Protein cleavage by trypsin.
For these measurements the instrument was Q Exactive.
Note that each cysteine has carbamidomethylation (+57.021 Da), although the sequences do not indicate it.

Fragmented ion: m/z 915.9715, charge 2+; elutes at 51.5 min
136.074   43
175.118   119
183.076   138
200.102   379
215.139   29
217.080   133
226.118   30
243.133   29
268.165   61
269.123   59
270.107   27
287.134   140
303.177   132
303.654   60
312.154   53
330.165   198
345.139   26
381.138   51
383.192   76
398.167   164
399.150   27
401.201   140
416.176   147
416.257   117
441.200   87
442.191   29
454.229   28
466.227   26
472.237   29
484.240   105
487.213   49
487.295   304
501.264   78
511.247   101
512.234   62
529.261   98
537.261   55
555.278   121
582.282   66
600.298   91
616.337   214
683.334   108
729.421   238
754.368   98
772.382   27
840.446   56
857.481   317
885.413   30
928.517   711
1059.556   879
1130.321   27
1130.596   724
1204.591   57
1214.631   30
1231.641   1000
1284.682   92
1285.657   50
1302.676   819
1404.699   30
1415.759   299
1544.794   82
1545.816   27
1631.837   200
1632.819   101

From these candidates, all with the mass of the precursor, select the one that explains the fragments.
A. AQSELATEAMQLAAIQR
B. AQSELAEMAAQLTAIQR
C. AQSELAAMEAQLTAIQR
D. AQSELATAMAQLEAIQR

Answer: D, AQSELATAMAQLEAIQR.

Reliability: secure, 99%
Peaks accounted for: y11 (1231.641) | y9 (1059.556) | y12 (1302.676) | y10 (1130.596) | y8 (928.517) | b2 (200.102) | y7 (857.481) | y4 (487.295) | y13 (1415.759) | y6 (729.421) | y5 (616.337) | y15 (1631.837) | int. SEL (330.165) | b4-18 (398.167) | b4 (416.176) | int. SELA (401.201) | b3 (287.134) | b2-17 (183.076) | int. SE (217.080) | y2 (303.177) | y1 (175.118) | y3 (416.257) | b7-18 (683.334) | b5-18 (511.247) | b5 (529.261) | b8-18 (754.368) | b6 (600.298) | y14 (1544.794) | a5 (501.264) | b6-18 (582.282) | b5-17 (512.234) | b3-18 (269.123) | y7-17 (840.446) | int. SEL-18 (312.154) | y12-17 (1285.657) | b9-18 (885.413) | int. EL (243.133) | int. EL-28 (215.139) | b4-17 (399.150) | b3-17 (270.107) | b8 (772.382) | int. QSE (345.139)